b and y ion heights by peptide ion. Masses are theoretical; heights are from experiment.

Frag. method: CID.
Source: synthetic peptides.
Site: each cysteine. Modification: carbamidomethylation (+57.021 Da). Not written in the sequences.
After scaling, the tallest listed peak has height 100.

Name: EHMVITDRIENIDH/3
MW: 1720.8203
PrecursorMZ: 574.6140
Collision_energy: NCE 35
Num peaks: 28
249.112 21 b4++
249.619 3 y4++
267.109 9 b2+
271.104 4 y2+
370.682 10 y6++
384.188 1 y3+
398.149 5 b3+
448.733 7 y7++
491.742 19 b8++
497.218 5 b4+
498.231 9 y4+
506.246 5 y8++
548.284 7 b9++
556.770 27 y9++
610.302 2 b5+
612.806 2 b10++
613.312 76 y10++
627.273 3 y5+
662.846 44 y11++
669.827 6 b11++
711.349 2 b6+
726.369 9 b12++
728.367 100 y12++
740.357 21 y6+
783.883 32 b13++
796.896 1 y13++
826.376 2 b7+
982.477 4 b8+

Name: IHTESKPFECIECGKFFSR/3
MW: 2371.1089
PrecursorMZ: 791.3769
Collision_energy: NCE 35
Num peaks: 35
251.150 9 b2+
262.151 1 y2+
352.198 2 b3+
409.219 2 y3+
451.221 4 y7++
481.241 2 b4+
515.742 2 y8++
556.288 6 y4+
568.273 2 b5+
572.284 2 y9++
615.285 3 b10++
652.300 5 y10++
671.827 2 b11++
684.383 3 y5+
696.367 4 b6+
716.821 5 y11++
736.348 4 b12++
741.404 8 y6+
816.363 2 b13++
838.882 22 y13++
901.435 8 y7+
902.929 8 y14++
940.489 1 b8+
946.445 19 y15++
982.456 2 b16++
1010.966 26 y16++
1030.477 7 y8+
1055.990 2 b17++
1061.490 100 y17++
1069.531 2 b9+
1099.506 4 b18++
1143.562 2 y9+
1229.562 1 b10+
1303.592 2 y10+
1676.756 2 y13+

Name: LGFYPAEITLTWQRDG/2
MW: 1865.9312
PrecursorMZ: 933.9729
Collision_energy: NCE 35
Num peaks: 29
318.181 7 b3+
347.167 3 y3+
475.226 10 y4+
481.245 11 b4+
578.297 16 b5+
645.328 3 y11++
649.334 2 b6+
661.305 33 y5+
693.854 20 y12++
762.353 49 y6+
775.386 38 y13++
778.377 18 b7+
838.943 48 b14++
848.920 20 y14++
875.437 38 y7+
877.431 33 y15++
891.461 43 b8+
896.457 66 b15++
976.485 57 y8+
992.509 15 b9+
1089.569 13 y9+
1105.593 26 b10+
1206.641 13 b11+
1218.611 13 y10+
1289.648 3 y11+
1386.701 100 y12+
1392.720 3 b12+
1520.778 7 b13+
1549.765 3 y13+